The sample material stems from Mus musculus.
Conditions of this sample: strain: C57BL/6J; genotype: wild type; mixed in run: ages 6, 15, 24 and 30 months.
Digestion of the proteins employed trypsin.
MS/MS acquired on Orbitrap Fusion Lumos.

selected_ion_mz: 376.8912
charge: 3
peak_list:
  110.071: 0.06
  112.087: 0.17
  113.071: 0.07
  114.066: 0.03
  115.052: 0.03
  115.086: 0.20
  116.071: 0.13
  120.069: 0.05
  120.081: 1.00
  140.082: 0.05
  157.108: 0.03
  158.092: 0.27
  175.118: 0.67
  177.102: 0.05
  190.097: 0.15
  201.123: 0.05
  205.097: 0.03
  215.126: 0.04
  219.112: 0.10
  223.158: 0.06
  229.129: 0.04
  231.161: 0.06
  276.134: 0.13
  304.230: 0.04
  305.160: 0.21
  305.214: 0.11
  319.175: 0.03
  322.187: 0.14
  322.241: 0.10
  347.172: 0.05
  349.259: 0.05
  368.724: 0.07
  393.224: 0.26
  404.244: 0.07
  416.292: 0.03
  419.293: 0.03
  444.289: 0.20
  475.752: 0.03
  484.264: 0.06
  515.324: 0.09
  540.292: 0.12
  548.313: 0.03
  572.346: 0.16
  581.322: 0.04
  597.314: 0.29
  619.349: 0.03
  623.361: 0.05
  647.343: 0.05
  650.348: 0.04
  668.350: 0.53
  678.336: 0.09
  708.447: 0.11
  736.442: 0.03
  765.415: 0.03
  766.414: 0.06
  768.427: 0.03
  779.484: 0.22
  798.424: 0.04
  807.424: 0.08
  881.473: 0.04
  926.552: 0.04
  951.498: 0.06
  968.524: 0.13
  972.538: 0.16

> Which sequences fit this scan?
(tmtpro)-RAGFAFR
Match confidence: very high

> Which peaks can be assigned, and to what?
112.087 is imm R-NH3, 120.081 is imm F, 157.108 is y1-H2O, 158.092 is y1-NH3, 175.118 is y1, 177.102 is internal GF-CO, 205.097 is internal GF, 219.112 is internal FA, 231.161 is b1²⁺, 276.134 is internal AGF, 305.160 is y2-NH3, 305.214 is whole tag, 322.187 is y2, 347.172 is internal AGFA, 368.724 is b4²⁺, 393.224 is y3, 404.244 is b5²⁺, 515.324 is b2-NH3, 540.292 is y4, 572.346 is b3-NH3, 597.314 is y5, 668.350 is y6, 708.447 is a4, 736.442 is b4

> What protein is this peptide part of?
Unconventional myosin-Id (Myo1d, Q5SYD0), residues 623 to 629.

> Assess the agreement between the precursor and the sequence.
Expected m/z 376.8914; deviation -0.6 ppm.

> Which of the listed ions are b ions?
b1, b4 and b5.